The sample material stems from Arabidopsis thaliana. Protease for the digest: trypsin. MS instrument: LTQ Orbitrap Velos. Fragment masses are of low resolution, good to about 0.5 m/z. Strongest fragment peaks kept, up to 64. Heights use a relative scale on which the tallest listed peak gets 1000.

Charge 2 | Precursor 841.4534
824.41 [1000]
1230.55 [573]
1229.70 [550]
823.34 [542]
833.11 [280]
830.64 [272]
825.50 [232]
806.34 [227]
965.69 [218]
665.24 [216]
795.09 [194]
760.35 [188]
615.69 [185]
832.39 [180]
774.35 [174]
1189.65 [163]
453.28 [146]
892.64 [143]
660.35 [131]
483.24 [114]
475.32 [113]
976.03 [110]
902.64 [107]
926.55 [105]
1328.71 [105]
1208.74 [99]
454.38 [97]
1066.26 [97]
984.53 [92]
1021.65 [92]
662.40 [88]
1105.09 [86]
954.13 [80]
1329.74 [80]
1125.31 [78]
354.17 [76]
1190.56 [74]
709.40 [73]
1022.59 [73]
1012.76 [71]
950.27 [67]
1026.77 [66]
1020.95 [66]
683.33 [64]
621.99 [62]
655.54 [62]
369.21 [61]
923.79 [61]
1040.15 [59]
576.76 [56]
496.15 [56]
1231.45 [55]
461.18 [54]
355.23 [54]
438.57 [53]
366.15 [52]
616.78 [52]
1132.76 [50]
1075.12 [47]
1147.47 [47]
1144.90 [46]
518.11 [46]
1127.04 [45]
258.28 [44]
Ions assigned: 475.32 [y4], 774.35 [y7], 1132.76 [y11], 1229.70 [y12], 615.69 [y12++], 1328.71 [y13], 665.24 [y13++], 354.17 [b3], 453.28 [b4], 1021.65 [b10], 258.28 [y2-NH3], 1189.65 [b12-H2O], 832.39 [parent-H2O++], 1022.59 [b10 isotope], 1190.56 [b12-H2O isotope], 1329.74 [y13 isotope]
Best match: [+27.9949]-LLVVPGDDALSVEAQK
Conf.: very low, 35%
Competing matches: none close
Observed mass: 1680.892 Da